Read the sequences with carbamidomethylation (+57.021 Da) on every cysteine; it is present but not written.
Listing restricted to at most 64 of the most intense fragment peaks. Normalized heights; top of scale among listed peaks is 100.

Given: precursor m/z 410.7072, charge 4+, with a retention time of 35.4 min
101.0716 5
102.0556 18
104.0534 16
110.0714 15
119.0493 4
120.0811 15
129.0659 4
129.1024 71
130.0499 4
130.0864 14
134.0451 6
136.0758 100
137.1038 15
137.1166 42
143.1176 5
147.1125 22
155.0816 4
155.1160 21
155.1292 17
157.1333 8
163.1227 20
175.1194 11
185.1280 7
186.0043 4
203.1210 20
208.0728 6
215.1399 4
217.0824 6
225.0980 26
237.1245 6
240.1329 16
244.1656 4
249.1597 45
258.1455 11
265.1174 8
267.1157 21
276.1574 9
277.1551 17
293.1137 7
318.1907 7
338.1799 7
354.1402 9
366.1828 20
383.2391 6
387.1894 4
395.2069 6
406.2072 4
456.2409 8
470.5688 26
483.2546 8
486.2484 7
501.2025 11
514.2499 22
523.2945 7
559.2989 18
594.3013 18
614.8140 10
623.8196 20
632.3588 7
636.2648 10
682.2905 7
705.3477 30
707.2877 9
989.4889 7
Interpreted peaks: 147.1125 y1+ +K; 276.1574 y2+ +E; 395.2069 y6++; 989.4889 y8+ +EA; 559.2989 y9++ +K; 623.8196 y10++ +E; 705.3477 y11++ +Y; 470.5688 y11+++; 514.2499 y12+++ +M; 129.1024 y1-H2O+; 130.0864 y1-NH3+; 258.1455 y2-H2O+; 387.1894 y3-H2O+; 486.2484 y8-H2O++; 614.8140 y10-H2O++; 203.1210 a2+; 366.1828 a3+; 406.2072 precursor-H2O++++; 101.0716 immonium Q; 102.0556 immonium E; 104.0534 immonium M; 136.0758 immonium Y
Candidate: VMYEKEAKQQEEK
How sure: 0.99
Modifications: none | Formula: C70H114N18O25S | Calculated monoisotopic mass: 1638.7923 Da | Intensity explained: 49% | From protein: Tubulin-specific chaperone A (TBCA, O75347) | Location: 24-36

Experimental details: The origin of the sample is Homo sapiens. Digestion was done with trypsin. Tandem mass spectra were obtained by HCD.